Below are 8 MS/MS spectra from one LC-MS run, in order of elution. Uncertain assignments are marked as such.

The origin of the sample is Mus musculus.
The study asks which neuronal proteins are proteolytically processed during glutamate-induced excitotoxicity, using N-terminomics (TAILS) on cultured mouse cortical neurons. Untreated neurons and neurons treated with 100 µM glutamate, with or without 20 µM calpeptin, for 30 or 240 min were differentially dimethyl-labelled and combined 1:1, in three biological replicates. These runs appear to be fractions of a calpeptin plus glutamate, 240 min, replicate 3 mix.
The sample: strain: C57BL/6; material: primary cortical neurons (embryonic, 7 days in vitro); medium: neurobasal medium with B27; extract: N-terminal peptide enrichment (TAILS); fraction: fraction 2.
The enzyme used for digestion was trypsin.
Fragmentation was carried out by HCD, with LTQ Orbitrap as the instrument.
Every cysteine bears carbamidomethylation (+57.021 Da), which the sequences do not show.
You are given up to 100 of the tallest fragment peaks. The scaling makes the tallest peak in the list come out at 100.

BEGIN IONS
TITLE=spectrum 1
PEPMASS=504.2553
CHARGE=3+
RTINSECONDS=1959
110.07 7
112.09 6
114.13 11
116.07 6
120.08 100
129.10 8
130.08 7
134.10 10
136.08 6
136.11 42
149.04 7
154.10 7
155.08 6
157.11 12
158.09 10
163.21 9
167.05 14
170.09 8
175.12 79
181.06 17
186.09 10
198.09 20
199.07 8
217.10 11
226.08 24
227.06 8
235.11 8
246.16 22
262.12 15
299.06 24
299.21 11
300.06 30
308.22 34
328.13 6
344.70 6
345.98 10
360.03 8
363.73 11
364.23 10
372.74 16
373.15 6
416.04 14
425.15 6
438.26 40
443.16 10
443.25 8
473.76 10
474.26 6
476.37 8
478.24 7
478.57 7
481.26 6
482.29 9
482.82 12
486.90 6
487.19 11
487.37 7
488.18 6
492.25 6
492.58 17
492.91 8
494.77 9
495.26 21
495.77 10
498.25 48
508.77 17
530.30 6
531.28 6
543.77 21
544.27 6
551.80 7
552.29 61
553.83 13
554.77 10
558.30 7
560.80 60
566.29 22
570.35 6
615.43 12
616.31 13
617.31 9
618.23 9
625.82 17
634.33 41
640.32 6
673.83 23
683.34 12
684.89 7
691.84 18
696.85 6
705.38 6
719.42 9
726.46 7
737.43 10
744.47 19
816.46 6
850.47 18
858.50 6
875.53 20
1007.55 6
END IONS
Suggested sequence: QDFNMMEQK(+28.03)K(+28.03)R
Reliability: highly likely
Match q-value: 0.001
Taxon: Mus musculus
Precursor neutral mass: 1509.744 Da
Explained peaks: 112.09 -> R-NH3 immonium, 120.08 -> F immonium, 157.11 -> y1-H2O, 158.09 -> y1-NH3, 175.12 -> y1, 226.08 -> b2-H2O, 227.06 -> b2-NH3, 262.12 -> internal FN, 308.22 -> y4^2, 363.73 -> y5-H2O^2, 364.23 -> y5-NH3^2, 372.74 -> y5^2, 373.15 -> b3-H2O, 438.26 -> y6^2, 487.19 -> b4-H2O, 487.37 -> y3, 488.18 -> b4-NH3, 494.77 -> y7-H2O^2, 495.26 -> y7-NH3^2, 498.25 -> precursor-H2O^3, 551.80 -> y8-H2O^2, 552.29 -> y8-NH3^2, 560.80 -> y8^2, 615.43 -> y4, 618.23 -> b5-H2O, 625.82 -> y9-NH3^2, 634.33 -> y9^2, 683.34 -> y10-NH3^2, 691.84 -> y10^2, 726.46 -> y5-H2O, 744.47 -> y5, 858.50 -> y6-NH3

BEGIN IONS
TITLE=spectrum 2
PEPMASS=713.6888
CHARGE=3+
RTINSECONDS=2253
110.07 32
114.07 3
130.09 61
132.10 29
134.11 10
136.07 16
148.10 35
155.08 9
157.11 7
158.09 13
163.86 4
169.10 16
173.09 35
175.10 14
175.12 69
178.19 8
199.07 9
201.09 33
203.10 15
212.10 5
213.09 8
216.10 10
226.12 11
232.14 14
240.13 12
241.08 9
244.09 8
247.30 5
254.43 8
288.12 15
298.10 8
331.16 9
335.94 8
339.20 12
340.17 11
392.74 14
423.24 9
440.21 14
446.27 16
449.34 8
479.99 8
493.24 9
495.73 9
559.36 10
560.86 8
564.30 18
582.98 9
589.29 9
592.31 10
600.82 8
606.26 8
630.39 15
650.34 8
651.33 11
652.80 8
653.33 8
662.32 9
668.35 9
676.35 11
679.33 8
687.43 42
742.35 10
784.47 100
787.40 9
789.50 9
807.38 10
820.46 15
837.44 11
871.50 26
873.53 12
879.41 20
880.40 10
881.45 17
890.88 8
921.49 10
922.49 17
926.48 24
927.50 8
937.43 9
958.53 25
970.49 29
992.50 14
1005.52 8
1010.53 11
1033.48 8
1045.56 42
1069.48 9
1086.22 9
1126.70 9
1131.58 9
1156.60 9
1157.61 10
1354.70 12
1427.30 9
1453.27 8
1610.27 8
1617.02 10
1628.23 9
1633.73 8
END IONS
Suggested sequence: no confident match
Precursor neutral mass: 2138.045 Da

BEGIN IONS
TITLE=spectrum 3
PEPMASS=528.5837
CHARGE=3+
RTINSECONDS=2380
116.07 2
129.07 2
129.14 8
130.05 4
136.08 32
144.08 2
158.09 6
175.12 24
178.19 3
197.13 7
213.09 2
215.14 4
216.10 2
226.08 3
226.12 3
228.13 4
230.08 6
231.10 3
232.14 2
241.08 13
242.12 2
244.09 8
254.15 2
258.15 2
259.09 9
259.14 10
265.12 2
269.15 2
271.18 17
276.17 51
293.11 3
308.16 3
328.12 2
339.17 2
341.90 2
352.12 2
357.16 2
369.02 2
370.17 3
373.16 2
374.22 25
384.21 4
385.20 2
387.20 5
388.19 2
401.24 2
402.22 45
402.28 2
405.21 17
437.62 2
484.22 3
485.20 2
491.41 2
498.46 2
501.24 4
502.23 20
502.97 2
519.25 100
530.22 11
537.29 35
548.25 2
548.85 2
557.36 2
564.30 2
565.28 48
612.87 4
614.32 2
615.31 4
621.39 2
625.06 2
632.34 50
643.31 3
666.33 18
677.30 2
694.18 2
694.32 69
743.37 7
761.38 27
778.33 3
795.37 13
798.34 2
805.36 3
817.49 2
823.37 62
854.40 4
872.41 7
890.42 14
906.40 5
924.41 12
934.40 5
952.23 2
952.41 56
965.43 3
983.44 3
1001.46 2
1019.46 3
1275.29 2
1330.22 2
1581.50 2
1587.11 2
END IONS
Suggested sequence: K(+28.03)NMYEEEINETR
Reliability: highly likely
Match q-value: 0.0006
Taxon: Mus musculus
Precursor neutral mass: 1582.729 Da
Explained peaks: 129.14 -> a1, 136.08 -> Y immonium, 158.09 -> y1-NH3, 175.12 -> y1, 213.09 -> internal ET-H2O, 216.10 -> internal NE-CO, 226.08 -> internal NE-H2O, 228.13 -> internal IN, 231.10 -> internal ET, 241.08 -> internal EE-H2O, 244.09 -> internal NE, 254.15 -> b2-NH3, 258.15 -> y2-H2O, 259.09 -> internal EE, 259.14 -> y2-NH3, 265.12 -> internal YE-CO, 271.18 -> b2, 276.17 -> y2, 293.11 -> internal YE, 308.16 -> y5-NH3^2, 374.22 -> a3, 384.21 -> b3-H2O, 387.20 -> y3-H2O, 388.19 -> y3-NH3, 402.22 -> b3, 405.21 -> y3, 501.24 -> y4-H2O, 502.23 -> y4-NH3, 519.25 -> y4, 537.29 -> a4, 548.25 -> b4-NH3, 565.28 -> b4, 615.31 -> y5-NH3, 632.34 -> y5, 666.33 -> a5, 677.30 -> b5-NH3, 694.32 -> b5, 743.37 -> y6-H2O, 761.38 -> y6, 795.37 -> a6, 805.36 -> b6-H2O, 823.37 -> b6, 872.41 -> y7-H2O, 890.42 -> y7, 934.40 -> b7-H2O, 952.41 -> b7, 1001.46 -> y8-H2O, 1019.46 -> y8

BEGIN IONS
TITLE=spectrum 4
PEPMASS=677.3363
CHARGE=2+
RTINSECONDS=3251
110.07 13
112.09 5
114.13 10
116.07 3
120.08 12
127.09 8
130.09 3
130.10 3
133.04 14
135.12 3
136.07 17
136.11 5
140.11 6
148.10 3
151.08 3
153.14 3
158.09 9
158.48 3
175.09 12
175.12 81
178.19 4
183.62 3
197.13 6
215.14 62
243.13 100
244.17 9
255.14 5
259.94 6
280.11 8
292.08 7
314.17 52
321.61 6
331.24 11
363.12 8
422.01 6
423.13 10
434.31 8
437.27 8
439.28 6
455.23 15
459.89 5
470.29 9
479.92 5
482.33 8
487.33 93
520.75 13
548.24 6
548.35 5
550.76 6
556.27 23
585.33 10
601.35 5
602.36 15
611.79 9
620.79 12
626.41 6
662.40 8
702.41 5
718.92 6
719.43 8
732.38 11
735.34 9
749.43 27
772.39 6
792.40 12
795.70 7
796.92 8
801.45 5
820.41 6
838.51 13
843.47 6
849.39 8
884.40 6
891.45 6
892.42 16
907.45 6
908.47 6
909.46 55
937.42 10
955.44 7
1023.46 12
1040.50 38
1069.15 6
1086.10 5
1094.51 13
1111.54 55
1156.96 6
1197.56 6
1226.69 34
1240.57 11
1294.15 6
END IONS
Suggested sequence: LEAMCFDGVK(+28.03)R
Reliability: highly likely
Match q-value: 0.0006
Precursor neutral mass: 1352.658 Da
Explained peaks: 112.09 -> R-NH3 immonium, 120.08 -> F immonium, 133.04 -> C(cam) immonium, 158.09 -> y1-NH3, 175.12 -> y1, 215.14 -> a2, 243.13 -> b2, 292.08 -> internal MC, 314.17 -> b3, 363.12 -> internal AMC, 423.13 -> internal CFD, 455.23 -> y7^2, 487.33 -> y4, 520.75 -> y8^2, 556.27 -> y9^2, 585.33 -> y5-NH3, 602.36 -> y5, 611.79 -> y10-H2O^2, 620.79 -> y10^2, 749.43 -> y6, 891.45 -> y7-H2O, 909.46 -> y7, 1023.46 -> y8-NH3, 1040.50 -> y8, 1094.51 -> y9-NH3, 1111.54 -> y9, 1240.57 -> y10

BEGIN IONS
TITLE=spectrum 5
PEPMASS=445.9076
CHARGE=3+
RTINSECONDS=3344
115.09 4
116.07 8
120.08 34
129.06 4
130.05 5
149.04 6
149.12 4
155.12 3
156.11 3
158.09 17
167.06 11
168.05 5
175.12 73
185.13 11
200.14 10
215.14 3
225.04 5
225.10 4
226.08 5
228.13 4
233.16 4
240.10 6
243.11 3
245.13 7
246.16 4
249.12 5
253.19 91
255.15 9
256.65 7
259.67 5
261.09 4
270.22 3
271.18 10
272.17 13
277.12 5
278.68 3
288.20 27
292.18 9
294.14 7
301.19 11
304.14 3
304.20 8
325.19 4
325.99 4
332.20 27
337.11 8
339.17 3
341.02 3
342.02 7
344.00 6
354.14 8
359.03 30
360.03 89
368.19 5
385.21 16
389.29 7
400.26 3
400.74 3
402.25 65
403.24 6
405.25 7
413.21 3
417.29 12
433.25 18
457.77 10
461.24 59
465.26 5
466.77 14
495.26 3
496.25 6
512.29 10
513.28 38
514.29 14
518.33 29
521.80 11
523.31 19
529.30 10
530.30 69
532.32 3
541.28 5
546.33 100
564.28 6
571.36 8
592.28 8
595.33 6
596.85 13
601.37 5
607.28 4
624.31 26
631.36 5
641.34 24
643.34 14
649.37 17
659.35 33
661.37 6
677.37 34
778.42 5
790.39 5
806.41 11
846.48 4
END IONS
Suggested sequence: IK(+28.03)FEMEQNLR
Reliability: highly likely
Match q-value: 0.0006
Taxon: Homo sapiens
Precursor neutral mass: 1334.701 Da
Explained peaks: 120.08 -> F immonium, 158.09 -> y1-NH3, 175.12 -> y1, 200.14 -> b3-H2O^2, 228.13 -> internal NL, 243.11 -> internal QN, 249.12 -> internal FE-CO, 253.19 -> b2-NH3, 261.09 -> internal EM, 270.22 -> b2, 271.18 -> y2-NH3, 277.12 -> internal FE, 288.20 -> y2, 304.20 -> internal K(+28.03)F, 389.29 -> a3, 400.26 -> b3-NH3, 402.25 -> y3, 417.29 -> b3, 433.25 -> internal K(+28.03)FE, 512.29 -> y4-H2O, 513.28 -> y4-NH3, 518.33 -> a4, 529.30 -> b4-NH3, 530.30 -> y4, 546.33 -> b4, 564.28 -> internal K(+28.03)FEM, 641.34 -> y5-H2O, 649.37 -> a5, 659.35 -> y5, 677.37 -> b5, 778.42 -> a6, 790.39 -> y6, 806.41 -> b6

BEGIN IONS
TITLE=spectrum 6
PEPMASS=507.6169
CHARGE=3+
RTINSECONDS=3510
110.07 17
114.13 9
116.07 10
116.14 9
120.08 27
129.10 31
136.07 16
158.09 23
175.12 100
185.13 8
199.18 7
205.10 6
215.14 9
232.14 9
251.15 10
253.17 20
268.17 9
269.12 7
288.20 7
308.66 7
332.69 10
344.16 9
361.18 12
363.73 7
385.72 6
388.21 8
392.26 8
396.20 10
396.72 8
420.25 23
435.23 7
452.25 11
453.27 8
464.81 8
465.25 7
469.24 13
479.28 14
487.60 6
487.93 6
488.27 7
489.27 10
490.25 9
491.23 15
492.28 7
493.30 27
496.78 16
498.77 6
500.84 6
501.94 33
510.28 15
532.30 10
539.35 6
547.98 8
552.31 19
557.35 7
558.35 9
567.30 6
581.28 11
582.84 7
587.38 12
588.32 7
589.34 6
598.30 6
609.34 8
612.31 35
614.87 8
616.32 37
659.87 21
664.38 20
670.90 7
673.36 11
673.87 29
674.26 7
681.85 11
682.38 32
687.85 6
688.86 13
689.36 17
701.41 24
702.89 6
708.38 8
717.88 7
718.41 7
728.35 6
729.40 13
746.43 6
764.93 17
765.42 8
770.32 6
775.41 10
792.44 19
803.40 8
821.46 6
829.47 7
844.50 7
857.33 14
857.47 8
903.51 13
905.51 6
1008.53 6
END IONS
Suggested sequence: LR(+28.03)CASIQK(+28.03)FGER
Reliability: highly likely
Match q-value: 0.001
Taxon: Bos taurus
Precursor neutral mass: 1519.829 Da
Explained peaks: 120.08 -> F immonium, 158.09 -> y1-NH3, 175.12 -> y1, 308.66 -> b5^2, 332.69 -> y5^2, 344.16 -> y3-NH3, 361.18 -> y3, 388.21 -> y6-NH3^2, 396.72 -> y6^2, 453.27 -> y7^2, 488.27 -> y8-NH3^2, 490.25 -> y4-H2O, 491.23 -> y4-NH3, 496.78 -> y8^2, 501.94 -> precursor-NH3^3, 532.30 -> y9^2, 609.34 -> b10^2, 612.31 -> y10^2, 616.32 -> b5, 664.38 -> y5, 673.87 -> b11^2, 729.40 -> b6, 775.41 -> y6-NH3, 792.44 -> y6, 829.47 -> a7, 857.47 -> b7, 905.51 -> y7

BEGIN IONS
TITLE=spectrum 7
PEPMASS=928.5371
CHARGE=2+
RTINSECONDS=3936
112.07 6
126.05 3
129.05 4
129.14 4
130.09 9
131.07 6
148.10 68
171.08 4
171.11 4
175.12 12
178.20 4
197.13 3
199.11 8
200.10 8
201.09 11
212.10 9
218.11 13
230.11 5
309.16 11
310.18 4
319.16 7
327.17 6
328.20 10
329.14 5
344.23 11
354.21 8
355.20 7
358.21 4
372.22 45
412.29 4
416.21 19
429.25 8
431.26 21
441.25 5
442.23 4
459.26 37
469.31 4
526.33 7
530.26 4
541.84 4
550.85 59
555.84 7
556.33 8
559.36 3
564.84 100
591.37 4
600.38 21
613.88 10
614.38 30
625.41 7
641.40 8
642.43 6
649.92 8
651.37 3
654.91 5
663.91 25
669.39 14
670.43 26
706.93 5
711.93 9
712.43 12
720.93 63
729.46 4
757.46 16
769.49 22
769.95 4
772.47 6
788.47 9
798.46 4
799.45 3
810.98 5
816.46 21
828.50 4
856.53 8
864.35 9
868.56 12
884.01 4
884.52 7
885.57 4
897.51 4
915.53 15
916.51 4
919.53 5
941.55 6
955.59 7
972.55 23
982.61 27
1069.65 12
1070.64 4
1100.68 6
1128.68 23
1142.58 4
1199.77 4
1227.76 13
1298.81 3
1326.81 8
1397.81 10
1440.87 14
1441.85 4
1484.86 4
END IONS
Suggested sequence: NTK(+28.03)SPLFVGK(+28.03)VVNPTQA
Reliability: highly likely
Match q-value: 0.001
Taxon: Bos taurus
Precursor neutral mass: 1855.060 Da
Explained peaks: 171.11 -> internal PT-CO, 199.11 -> internal PT, 200.10 -> y2-H2O, 201.09 -> y2-NH3, 212.10 -> internal NP, 218.11 -> y2, 230.11 -> internal TQ, 309.16 -> internal PTQ-H2O, 319.16 -> y3, 327.17 -> internal PTQ, 344.23 -> a3, 354.21 -> b3-H2O, 355.20 -> b3-NH3, 358.21 -> internal PLF, 372.22 -> b3, 412.29 -> internal VGK(+28.03)V, 416.21 -> y4, 431.26 -> a4, 441.25 -> b4-H2O, 442.23 -> b4-NH3, 459.26 -> b4, 469.31 -> internal K(+28.03)VVN, 530.26 -> y5, 555.84 -> b10-H2O^2, 556.33 -> b10-NH3^2, 564.84 -> b10^2, 614.38 -> b11^2, 641.40 -> a6, 651.37 -> b6-H2O, 654.91 -> b12-H2O^2, 663.91 -> b12^2, 669.39 -> b6, 670.43 -> internal PLFVGK(+28.03), 711.93 -> b13-H2O^2, 712.43 -> b13-NH3^2, 720.93 -> b13^2, 788.47 -> a7, 798.46 -> b7-H2O, 810.98 -> b15-H2O^2, 816.46 -> b7, 884.01 -> b16^2, 884.52 -> y8, 897.51 -> b8-H2O, 915.53 -> b8, 919.53 -> precursor-H2O^2, 941.55 -> y9, 972.55 -> b9, 1100.68 -> a10, 1128.68 -> b10, 1298.81 -> a12, 1326.81 -> b12, 1397.81 -> y13, 1440.87 -> b13, 1484.86 -> y14

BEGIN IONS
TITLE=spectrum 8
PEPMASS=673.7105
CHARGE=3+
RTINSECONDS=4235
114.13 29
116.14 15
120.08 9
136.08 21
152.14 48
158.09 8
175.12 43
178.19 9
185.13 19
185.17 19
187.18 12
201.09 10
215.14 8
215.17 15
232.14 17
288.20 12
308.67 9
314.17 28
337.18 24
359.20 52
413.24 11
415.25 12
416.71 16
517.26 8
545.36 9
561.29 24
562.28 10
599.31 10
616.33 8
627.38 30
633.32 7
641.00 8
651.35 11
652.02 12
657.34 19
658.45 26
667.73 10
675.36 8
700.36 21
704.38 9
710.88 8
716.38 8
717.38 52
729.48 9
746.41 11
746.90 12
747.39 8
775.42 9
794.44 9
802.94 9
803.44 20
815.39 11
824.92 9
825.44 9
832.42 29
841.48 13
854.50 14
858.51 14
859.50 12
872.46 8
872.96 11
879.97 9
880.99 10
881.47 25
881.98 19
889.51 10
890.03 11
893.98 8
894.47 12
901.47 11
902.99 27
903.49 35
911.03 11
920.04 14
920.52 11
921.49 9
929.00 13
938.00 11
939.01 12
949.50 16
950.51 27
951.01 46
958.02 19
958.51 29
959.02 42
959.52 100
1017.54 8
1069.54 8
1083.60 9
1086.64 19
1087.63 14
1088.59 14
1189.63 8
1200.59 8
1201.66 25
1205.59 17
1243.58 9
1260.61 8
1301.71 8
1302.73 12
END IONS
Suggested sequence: not identified
Precursor neutral mass: 2018.110 Da